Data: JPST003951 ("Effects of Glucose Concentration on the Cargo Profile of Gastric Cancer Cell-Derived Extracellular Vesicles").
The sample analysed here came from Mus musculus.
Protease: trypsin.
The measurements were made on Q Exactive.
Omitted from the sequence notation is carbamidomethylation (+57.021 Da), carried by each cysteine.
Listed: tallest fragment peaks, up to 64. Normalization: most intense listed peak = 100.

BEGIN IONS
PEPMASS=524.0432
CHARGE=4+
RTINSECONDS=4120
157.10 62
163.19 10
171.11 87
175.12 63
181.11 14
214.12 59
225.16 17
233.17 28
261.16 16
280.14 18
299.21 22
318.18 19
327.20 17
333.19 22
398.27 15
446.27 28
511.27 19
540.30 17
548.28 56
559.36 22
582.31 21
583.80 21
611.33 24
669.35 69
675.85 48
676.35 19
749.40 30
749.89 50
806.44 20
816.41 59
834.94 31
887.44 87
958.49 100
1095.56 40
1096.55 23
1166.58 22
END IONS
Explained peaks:
int VG: 157.10
b2+: 171.11
y1+: 175.12
int GVG: 214.12
int LF-CO: 233.17
int LF: 261.16
int AHA: 280.14
a4+: 299.21
int GLF: 318.18
b4+: 327.20
y4+: 511.27
y10++: 548.28
y5+: 582.31
y11++: 583.80
y6+: 669.35
y13++: 675.85
y14++: 749.40
y14++ M+1: 749.89
y7+: 816.41
y8+: 887.44
y9+: 958.49
y11+: 1166.58
Sequence: GLVGVGLFALAHAAFSAAQHR [99%]
Modified residues: none
Theoretical neutral mass: 2092.1330 Da
Error: +5.1 ppm
Backbone bonds with an ion: 13 of 20
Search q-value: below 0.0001
Source protein: ER membrane protein complex subunit 5 (Mmgt1, Q8K273)
Position in protein: 8-28
Measured neutral mass: 2092.144 Da
Order not shown by the fragments: G1-L2, V3-G4, V5-L7, A9-L10, A18-H20